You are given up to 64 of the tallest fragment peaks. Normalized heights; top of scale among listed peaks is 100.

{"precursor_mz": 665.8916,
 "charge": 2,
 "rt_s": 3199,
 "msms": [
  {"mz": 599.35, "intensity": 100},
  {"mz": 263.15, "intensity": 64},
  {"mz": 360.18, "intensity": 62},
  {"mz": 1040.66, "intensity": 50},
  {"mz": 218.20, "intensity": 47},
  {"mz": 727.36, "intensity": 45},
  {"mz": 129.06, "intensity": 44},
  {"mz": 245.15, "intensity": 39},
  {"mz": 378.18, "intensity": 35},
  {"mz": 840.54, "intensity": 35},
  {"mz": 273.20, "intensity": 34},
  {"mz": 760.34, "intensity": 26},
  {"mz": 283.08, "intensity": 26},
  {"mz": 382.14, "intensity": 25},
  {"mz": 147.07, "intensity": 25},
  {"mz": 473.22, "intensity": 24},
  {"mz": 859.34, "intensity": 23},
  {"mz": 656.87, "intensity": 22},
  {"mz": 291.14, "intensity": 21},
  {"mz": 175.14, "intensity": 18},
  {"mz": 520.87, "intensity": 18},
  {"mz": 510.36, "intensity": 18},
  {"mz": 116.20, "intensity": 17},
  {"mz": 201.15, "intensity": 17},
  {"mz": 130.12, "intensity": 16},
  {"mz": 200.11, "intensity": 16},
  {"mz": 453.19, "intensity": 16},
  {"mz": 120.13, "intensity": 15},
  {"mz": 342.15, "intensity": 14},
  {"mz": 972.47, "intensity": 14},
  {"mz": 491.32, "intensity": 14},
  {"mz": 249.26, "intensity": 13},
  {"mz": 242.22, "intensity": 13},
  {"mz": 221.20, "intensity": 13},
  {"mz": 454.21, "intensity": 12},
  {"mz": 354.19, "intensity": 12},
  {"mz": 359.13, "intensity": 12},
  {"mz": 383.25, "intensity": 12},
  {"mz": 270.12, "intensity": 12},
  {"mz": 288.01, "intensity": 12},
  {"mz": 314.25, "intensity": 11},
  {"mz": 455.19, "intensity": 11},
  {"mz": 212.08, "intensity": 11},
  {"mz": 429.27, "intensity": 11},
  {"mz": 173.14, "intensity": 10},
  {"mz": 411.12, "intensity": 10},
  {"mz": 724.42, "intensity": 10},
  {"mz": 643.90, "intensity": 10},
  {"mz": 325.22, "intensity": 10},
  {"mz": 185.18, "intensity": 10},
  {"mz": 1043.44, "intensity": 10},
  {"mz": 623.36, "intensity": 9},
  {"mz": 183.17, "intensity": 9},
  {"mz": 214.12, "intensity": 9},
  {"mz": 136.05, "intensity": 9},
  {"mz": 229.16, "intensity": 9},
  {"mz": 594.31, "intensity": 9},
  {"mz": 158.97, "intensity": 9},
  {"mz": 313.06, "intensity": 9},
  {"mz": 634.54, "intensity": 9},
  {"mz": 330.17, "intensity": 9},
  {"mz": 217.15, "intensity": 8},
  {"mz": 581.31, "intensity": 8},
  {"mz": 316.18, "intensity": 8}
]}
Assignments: 599.35 = y6, 263.15 = a2, 360.18 = b3-H2O, 1040.66 = y10, 218.20 = y2, 727.36 = y7, 129.06 = y1-H2O, 378.18 = b3, 840.54 = y8, 273.20 = b2-H2O, 147.07 = y1, 473.22 = b4-H2O, 656.87 = precursor-H2O++, 291.14 = b2, 520.87 = y10++, 201.15 = y2-NH3, 200.11 = y2-H2O, 120.13 = imm(F), 491.32 = b4
Plausible peptides:
1. (ac)-TFSIIKPNAVAK - 0.90
Modified residues: acetylation on the N-terminus | Molecular formula: C62H103N15O17 | Explained intensity: 54% | Residues whose order the peaks leave open: T1-F2, P7-V10

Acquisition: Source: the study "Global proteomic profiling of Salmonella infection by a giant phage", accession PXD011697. The specimen is from Salmonella phage SPN3US. Sample details: material: cells; medium: M9CA medium with glucose. Digestion of the proteins employed trypsin. Instrument of acquisition: Orbitrap Fusion Lumos. Fragments were measured at unit resolution, so match them within 0.5 m/z.